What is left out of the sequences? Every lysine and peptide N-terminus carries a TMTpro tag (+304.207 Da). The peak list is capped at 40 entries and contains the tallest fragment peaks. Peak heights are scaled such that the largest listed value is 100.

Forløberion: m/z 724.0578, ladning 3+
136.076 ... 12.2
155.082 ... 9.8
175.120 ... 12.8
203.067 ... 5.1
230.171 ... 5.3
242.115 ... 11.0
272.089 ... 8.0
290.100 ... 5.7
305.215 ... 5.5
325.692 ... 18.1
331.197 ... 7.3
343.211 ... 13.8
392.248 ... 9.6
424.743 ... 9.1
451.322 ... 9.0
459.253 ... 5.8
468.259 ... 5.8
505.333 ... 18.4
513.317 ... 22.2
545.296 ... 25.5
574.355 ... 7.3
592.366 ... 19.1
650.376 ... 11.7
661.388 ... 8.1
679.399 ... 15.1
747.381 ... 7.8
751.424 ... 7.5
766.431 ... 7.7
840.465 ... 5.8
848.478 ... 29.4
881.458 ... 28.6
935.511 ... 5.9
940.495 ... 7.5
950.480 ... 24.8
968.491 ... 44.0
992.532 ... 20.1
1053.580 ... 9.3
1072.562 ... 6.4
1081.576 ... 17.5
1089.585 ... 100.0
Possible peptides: {"SLSSSDSLPGSPTHGLPAR": "99%"}
Formula: C86[13C]7H153N25[15N]2O32; Calculated monoisotopic mass: 2169.1351 Da; Precursor error: +7.6 ppm; Matched intensity: 92%; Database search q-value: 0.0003; Source protein: Microtubule-associated serine/threonine-protein kinase 1 (Mast1, Q9R1L5); Measured neutral mass: 2169.152 Da; Residues the ladder does not order: G15-L16, P17-A18
Ion assignments:
1089.585 y11
968.491 b7
848.478 y8
881.458 b6
545.296 y11(2+)
950.480 b7-18
513.317 y5
992.532 y10
592.366 b3
505.333 b2
325.692 y6(2+)
1081.576 b8
679.399 b4
343.211 y3
175.120 y1
650.376 y6
242.115 int. PGS
155.082 int. PG
392.248 b1
1053.580 a8
424.743 y8(2+)
661.388 b4-18
272.089 int. SSD-18
766.431 b5
751.424 y7
940.495 a7
574.355 b3-18
1072.562 y11-17
935.511 y9
459.253 y9-18(2+)
468.259 y9(2+)
290.100 int. SSD
305.215 whole tag
203.067 int. SD

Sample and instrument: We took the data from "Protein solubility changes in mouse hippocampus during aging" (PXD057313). This sample is of Mus musculus origin. Recorded for this sample: run type: fraction series; material: hippocampus; fraction: 40. Digestion protease: trypsin. Spectra from Orbitrap Exploris 480, fragmentation method HCD.